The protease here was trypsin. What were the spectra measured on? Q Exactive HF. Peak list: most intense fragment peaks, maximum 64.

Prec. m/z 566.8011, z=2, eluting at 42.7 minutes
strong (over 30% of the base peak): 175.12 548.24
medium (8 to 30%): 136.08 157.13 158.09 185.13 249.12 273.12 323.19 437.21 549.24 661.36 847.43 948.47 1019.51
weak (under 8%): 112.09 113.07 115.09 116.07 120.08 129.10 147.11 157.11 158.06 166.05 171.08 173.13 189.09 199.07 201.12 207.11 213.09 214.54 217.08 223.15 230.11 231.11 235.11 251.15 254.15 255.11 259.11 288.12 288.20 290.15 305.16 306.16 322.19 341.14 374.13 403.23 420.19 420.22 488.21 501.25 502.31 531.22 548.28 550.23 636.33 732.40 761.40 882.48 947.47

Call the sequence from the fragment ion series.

The precursor sits at m/z 566.8011 with charge 2+, so the neutral mass is 1131.588 Da.

y ladder, read from the C-terminal end, beginning with water plus a proton (19.018):
y1 175.12: +156.10 = R
y? 420.22: +245.10 = a gap consistent with M + N
y? 548.28: +128.06 = Q
y? 661.36: +113.08 = L/I
y? 732.40: +71.04 = A
y? 847.43: +115.03 = D
y? 948.47: +101.04 = T
y? 1019.51: +71.04 = A
Delta (MH+ - last y): 113.08 = L/I

Sequence with mass gaps: LATDALQ[245.10]R. L = Leu or Ile.

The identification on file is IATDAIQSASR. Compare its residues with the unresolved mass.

245.10 = SAS (calculated 245.101)
Calculated mass 1131.588 Da; observed 1131.588 Da.

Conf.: 99%
What each peak is:
m/z 175.12: y1+
m/z 185.13: b2+
m/z 948.47: y9+
m/z 157.13: a2+
m/z 158.09: y1-NH3+
m/z 1019.51: y10+
m/z 661.36: y6+
m/z 847.43: y8+
m/z 732.40: y7+
m/z 548.28: y5+
m/z 288.12: internal ATD
m/z 420.22: y4+
m/z 217.08: internal TD
m/z 112.09: imm. R-NH3
m/z 157.11: y1-H2O+
m/z 501.25: y10-H2O++
m/z 189.09: internal TD-CO
m/z 199.07: internal TD-H2O